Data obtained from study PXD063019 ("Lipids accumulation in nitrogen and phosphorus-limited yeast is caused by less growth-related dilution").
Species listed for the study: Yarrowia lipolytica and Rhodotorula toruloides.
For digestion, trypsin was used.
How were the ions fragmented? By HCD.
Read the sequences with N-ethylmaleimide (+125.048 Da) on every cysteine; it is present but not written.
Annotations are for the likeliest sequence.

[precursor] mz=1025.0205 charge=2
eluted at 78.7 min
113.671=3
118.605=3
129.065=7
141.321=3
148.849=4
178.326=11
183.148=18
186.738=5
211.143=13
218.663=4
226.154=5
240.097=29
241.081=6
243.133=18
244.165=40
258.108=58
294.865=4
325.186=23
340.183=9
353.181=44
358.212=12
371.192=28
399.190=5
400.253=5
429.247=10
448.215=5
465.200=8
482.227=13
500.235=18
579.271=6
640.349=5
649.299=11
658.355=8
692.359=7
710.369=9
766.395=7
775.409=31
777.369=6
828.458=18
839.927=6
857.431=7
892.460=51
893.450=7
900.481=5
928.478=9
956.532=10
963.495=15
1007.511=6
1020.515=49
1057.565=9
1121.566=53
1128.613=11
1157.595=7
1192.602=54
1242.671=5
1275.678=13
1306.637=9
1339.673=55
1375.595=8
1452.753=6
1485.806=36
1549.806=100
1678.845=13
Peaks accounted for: y2 244.165 | y4 400.253 | y8 892.460 | y9 963.495 | y10 1020.515 | y11 1121.566 | y12 1192.602 | y13 1339.673 | y14 1452.753 | y15 1549.806 | y15^2+ 775.409 | y16 1678.845 | y16^2+ 839.927 | b2 258.108 | b3 371.192 | b4 500.235 | b6 710.369 | b7 857.431 | b8 928.478 | b11 1157.595 | y2-H2O 226.154 | y8-CH4SO 828.458 | y11-CH4SO 1057.565 | y13-CH4SO 1275.678 | y15-CH4SO 1485.806 | y15-H2O^2+ 766.395 | b2-H2O 240.097 | b2-NH3 241.081 | b3-H2O 353.181 | b4-H2O 482.227 | b5-H2O 579.271 | b6-H2O 692.359 | a8 900.481 | int GA 129.065 | int PI-CO 183.148 | int PI 211.143 | int IE 243.133 | int PIF 358.212 | int PIFA 429.247 | int PTM(+15.99)FGV 649.299
Plausible peptides:
* EQIEPIFATGAPTM(+15.99)FGVPK (confidence 99%)
Formula: C94H145N21O28S; Precursor mass error: -1.2 ppm; Bond coverage: 12 of 18